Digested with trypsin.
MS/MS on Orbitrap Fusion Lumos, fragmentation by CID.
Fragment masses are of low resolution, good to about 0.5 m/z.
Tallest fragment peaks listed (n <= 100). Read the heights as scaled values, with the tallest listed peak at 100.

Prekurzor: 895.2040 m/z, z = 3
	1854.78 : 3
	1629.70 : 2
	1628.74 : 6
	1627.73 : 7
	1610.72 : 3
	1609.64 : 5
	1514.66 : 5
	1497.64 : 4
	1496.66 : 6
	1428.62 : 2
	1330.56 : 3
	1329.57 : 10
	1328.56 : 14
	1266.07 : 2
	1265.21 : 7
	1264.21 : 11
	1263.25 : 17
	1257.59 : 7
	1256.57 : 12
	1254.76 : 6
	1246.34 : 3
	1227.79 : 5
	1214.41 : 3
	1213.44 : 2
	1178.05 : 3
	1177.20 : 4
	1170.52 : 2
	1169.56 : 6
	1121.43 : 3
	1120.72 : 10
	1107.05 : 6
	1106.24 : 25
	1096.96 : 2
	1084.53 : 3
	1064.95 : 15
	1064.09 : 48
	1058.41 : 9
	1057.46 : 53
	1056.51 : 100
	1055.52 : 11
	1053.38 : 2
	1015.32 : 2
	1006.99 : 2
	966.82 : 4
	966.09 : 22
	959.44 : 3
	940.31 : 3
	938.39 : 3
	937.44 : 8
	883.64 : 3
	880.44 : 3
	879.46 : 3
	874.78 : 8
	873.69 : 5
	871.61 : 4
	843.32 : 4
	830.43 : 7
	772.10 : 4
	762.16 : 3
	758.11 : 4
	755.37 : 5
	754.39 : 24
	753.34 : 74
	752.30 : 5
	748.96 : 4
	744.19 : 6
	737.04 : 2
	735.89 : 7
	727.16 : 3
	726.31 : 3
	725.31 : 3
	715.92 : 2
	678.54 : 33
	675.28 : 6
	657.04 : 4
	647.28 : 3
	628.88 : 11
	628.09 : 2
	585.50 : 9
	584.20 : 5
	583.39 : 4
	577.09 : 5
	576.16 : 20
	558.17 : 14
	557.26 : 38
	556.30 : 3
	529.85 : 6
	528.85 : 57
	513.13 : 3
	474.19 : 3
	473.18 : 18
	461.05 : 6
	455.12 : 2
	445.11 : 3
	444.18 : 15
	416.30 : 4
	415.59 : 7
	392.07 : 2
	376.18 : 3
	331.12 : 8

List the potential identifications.
- [TMT6plex]-TLLPVPSFEDVSIPEK[TMT6plex]PK[TMT6plex] (99%)

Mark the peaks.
[(376.18, "y1"), (473.18, "y2"), (830.43, "y3"), (959.44, "y4"), (1056.51, "y5"), (528.85, "y5(2+)"), (1169.56, "y6"), (585.50, "y6(2+)"), (1256.57, "y7"), (628.88, "y7(2+)"), (678.54, "y8(2+)"), (735.89, "y9(2+)"), (966.09, "y13(2+)"), (1064.09, "y15(2+)"), (1120.72, "y16(2+)"), (1177.20, "y17(2+)"), (331.12, "b1"), (444.18, "b2"), (557.26, "b3"), (753.34, "b5"), (937.44, "b7"), (1084.53, "b8"), (1328.56, "b10"), (1514.66, "b12"), (1627.73, "b13"), (1106.24, "b16(2+)"), (1496.66, "b12-H2O"), (1055.52, "y15-NH3(2+) or y15-H2O(2+)"), (445.11, "b2 isotope"), (474.19, "y2 isotope"), (558.17, "b3 isotope"), (754.39, "b5 isotope"), (938.39, "b7 isotope"), (1057.46, "y5 isotope"), (1170.52, "y6 isotope"), (1257.59, "y7 isotope"), (1329.57, "b10 isotope"), (1497.64, "b12-H2O isotope"), (1628.74, "b13 isotope")]